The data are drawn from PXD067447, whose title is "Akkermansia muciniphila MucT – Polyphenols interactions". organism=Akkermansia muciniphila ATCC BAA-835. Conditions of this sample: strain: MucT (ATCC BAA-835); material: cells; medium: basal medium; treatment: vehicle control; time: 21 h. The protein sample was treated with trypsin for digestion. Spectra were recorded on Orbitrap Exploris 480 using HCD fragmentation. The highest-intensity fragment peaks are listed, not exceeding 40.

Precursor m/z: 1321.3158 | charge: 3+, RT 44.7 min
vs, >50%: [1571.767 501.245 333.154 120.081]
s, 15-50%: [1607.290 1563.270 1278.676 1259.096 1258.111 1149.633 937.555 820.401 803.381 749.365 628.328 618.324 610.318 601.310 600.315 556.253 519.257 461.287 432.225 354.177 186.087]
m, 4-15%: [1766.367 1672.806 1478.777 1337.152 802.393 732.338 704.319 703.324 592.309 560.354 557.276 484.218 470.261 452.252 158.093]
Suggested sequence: NAFVSVMAPTGTISAPLGCYDEGTTSIEPDYTLVKWK (prob. 0.90)
Formula: C178H273N41O57S2
Bond coverage: 15 of 36
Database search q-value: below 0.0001
Protein match: Vitamin B12-dependent ribonucleotide reductase (Amuc_1970, B2UNR7)
Position in protein: 684-720
Species: Akkermansia muciniphila
Stretches of unproven order: N1-A2, P9-I13, S14-A15, P16-T25, S26-I27, P29-D30, Y31-L33, K35-K37
Labelled peaks: 333.15 [b_3]; 1571.77 [y_29++]; 501.25 [b_5-H2O]; 120.08 [Imm-F]; 1149.63 [y_9]; 600.32 [b_6-H2O]; 432.23 [b_4]; 1258.11 [y_22++]; 1278.68 [y_10]; 461.29 [y_3]; 186.09 [b_2]; 937.56 [y_7]; 519.26 [b_5]; 618.32 [b_6]; 1563.27 [y_29-NH3++]; 1607.29 [y_30++]; 820.40 [b_8]; 803.38 [b_8-NH3]; 749.37 [b_7]; 802.39 [b_8-H2O]; 1337.15 [y_24++]; 1672.81 [y_31++]; 1478.78 [y_12]; 470.26 [internal-PTGTI]; 732.34 [b_7-NH3]; 158.09 [a_2]; 560.35 [y_4]